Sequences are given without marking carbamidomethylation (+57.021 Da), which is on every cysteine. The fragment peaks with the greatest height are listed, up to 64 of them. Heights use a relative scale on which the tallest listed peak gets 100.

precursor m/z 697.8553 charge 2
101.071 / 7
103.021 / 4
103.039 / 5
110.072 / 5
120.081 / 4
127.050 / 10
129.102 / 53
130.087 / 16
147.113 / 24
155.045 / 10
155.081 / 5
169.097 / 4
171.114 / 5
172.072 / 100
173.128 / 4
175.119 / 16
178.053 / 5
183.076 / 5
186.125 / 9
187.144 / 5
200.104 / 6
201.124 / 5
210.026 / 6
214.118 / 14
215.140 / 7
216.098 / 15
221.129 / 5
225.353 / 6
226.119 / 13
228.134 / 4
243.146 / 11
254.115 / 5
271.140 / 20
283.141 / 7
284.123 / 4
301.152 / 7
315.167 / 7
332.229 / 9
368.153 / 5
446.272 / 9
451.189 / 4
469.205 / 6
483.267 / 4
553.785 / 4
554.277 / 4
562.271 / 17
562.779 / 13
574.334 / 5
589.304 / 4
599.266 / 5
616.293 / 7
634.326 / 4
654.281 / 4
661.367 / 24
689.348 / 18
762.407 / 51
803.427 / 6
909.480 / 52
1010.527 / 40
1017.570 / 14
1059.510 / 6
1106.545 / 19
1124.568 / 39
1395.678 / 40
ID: GNVNTFTSQNGKK
Reliability: 0.99
Modified residues: none | Precursor error: +0.8 ppm | Bonds covered: 10 of 12 | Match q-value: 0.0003 | Protein: AP-3 complex subunit beta (APL6, P46682) | Location: 731-743 | Protein's organism: Saccharomyces cerevisiae | Neutral mass: 1393.696 Da | Order taken from the database: G1-N2, G11-K12
Peak annotations:
101.071 / 7 = imm. Q
103.021 / 4 = n/a
103.039 / 5 = n/a
110.072 / 5 = n/a
120.081 / 4 = imm. F
127.050 / 10 = n/a
129.102 / 53 = y1-H2O
130.087 / 16 = y1-NH3
147.113 / 24 = y1
155.045 / 10 = b2-NH3
155.081 / 5 = n/a
169.097 / 4 = n/a
171.114 / 5 = n/a
172.072 / 100 = b2
173.128 / 4 = n/a
175.119 / 16 = n/a
178.053 / 5 = n/a
183.076 / 5 = n/a
186.125 / 9 = int GK
187.144 / 5 = n/a
200.104 / 6 = n/a
201.124 / 5 = n/a
210.026 / 6 = n/a
214.118 / 14 = int NV
215.140 / 7 = n/a
216.098 / 15 = int NT
221.129 / 5 = n/a
225.353 / 6 = n/a
226.119 / 13 = n/a
228.134 / 4 = n/a
243.146 / 11 = a3
254.115 / 5 = b3-NH3
271.140 / 20 = b3
283.141 / 7 = n/a
284.123 / 4 = n/a
301.152 / 7 = n/a
315.167 / 7 = int VNT
332.229 / 9 = y3
368.153 / 5 = b4-NH3
446.272 / 9 = y4
451.189 / 4 = n/a
469.205 / 6 = b5-NH3
483.267 / 4 = n/a
553.785 / 4 = y10-H2O++
554.277 / 4 = y10-NH3++
562.271 / 17 = n/a
562.779 / 13 = n/a
574.334 / 5 = y5
589.304 / 4 = n/a
599.266 / 5 = n/a
616.293 / 7 = b12-NH3++
634.326 / 4 = n/a
654.281 / 4 = n/a
661.367 / 24 = y6
689.348 / 18 = precursor-NH3++
762.407 / 51 = y7
803.427 / 6 = n/a
909.480 / 52 = y8
1010.527 / 40 = y9
1017.570 / 14 = n/a
1059.510 / 6 = n/a
1106.545 / 19 = n/a
1124.568 / 39 = y10
1395.678 / 40 = n/a

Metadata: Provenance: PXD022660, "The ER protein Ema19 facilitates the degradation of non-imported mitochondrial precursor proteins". The study's record names Chlamydomonas reinhardtii and Saccharomyces cerevisiae. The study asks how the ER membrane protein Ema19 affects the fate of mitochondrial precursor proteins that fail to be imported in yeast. Conditions of this sample: material: cell lysate; medium: full medium with 2% glucose; extract: GFP-Trap co-immunoprecipitation, on-bead tryptic digest. The digestion used trypsin. MS instrument: Q Exactive HF. Processing: isotope clusters collapsed and converted to charge 1; other peaks left as measured.